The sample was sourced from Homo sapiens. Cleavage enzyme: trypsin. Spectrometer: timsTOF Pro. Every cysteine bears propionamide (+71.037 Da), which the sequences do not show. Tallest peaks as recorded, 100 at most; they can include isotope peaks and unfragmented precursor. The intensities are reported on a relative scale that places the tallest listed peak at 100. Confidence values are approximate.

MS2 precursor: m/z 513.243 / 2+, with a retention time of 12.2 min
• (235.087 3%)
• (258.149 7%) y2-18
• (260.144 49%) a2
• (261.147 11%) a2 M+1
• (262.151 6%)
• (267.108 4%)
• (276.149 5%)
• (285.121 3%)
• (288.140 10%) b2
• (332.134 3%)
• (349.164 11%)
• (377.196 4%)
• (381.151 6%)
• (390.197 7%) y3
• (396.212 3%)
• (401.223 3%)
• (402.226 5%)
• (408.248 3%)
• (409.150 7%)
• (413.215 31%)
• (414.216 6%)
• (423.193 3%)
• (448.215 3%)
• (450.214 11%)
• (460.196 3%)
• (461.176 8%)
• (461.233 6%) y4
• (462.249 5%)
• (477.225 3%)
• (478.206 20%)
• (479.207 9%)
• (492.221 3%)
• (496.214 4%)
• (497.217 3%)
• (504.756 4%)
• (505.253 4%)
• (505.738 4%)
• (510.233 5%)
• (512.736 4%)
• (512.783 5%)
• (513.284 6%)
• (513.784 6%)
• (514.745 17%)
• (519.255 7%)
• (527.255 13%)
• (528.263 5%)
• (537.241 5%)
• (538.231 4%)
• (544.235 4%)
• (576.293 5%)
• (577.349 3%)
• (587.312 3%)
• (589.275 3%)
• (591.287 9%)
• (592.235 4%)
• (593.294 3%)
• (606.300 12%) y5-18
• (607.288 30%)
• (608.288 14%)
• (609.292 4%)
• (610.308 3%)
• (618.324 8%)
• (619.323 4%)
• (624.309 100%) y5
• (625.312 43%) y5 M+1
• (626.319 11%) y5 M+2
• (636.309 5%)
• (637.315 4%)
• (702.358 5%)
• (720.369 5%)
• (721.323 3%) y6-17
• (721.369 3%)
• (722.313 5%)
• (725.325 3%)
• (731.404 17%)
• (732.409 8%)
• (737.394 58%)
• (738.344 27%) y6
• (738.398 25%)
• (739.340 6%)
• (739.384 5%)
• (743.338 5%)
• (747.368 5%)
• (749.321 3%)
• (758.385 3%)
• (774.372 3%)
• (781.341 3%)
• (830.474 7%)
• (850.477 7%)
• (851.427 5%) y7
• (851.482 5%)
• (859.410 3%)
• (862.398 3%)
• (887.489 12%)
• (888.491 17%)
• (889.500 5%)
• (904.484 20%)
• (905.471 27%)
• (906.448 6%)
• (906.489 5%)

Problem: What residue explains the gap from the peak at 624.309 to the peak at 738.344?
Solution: The gap equals 114.035 and corresponds to asparagine (N), which has a residue mass of 114.043.

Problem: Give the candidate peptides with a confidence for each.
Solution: CINYANEK (confident, 98%)

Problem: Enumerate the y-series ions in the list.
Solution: y3, y4, y5, y6 and y7.

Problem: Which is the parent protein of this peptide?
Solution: Unconventional myosin-XIX (MYO19, Q96H55), residues 430 to 437 (shared; other genes: 3).